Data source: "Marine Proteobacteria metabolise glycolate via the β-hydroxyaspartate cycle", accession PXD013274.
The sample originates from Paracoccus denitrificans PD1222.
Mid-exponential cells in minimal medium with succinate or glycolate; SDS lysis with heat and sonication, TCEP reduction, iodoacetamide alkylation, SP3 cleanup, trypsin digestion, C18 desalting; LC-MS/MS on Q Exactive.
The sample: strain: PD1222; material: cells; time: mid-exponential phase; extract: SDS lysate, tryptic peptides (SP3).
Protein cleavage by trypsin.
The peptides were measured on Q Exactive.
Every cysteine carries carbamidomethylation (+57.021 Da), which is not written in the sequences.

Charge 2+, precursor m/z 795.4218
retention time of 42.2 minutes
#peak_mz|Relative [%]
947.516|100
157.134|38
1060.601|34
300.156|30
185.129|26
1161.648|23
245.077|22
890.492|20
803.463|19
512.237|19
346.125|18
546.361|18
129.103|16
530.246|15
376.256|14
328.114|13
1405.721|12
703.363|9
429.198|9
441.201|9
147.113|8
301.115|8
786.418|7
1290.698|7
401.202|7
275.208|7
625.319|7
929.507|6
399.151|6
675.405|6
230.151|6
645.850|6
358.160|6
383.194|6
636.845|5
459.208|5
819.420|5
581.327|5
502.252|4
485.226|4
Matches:
* ALDETLGSGAEGLTKK (prob. 99%)
PTMs: none; Chemical formula: C67H116N18O26; Monoisotopic mass: 1588.8308 Da; Share of listed intensity explained: 94%; Cleavages seen: 12 of 15; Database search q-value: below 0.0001; Organism: Paracoccus denitrificans; Stretches of unproven order: A1-L2, G9-A10, G12-L13
Annotated peaks: [(129.103, "y1-H2O"), (147.113, "y1"), (157.134, "a2"), (185.129, "b2"), (230.151, "internal-TK"), (245.077, "internal-DE"), (275.208, "y2"), (300.156, "b3"), (328.114, "internal-DET-H2O"), (346.125, "internal-DET"), (358.160, "internal-LDE"), (376.256, "y3"), (401.202, "a4"), (429.198, "b4"), (459.208, "internal-LDET"), (502.252, "a5"), (512.237, "b5-H2O"), (530.246, "b5"), (546.361, "y5"), (581.327, "y12++"), (625.319, "b6-H2O"), (636.845, "y13-H2O++"), (645.850, "y13++"), (675.405, "y6"), (703.363, "y14++"), (786.418, "parent-H2O++"), (803.463, "y8"), (890.492, "y9"), (929.507, "y10-H2O"), (947.516, "y10"), (1060.601, "y11"), (1161.648, "y12"), (1290.698, "y13"), (1405.721, "y14")]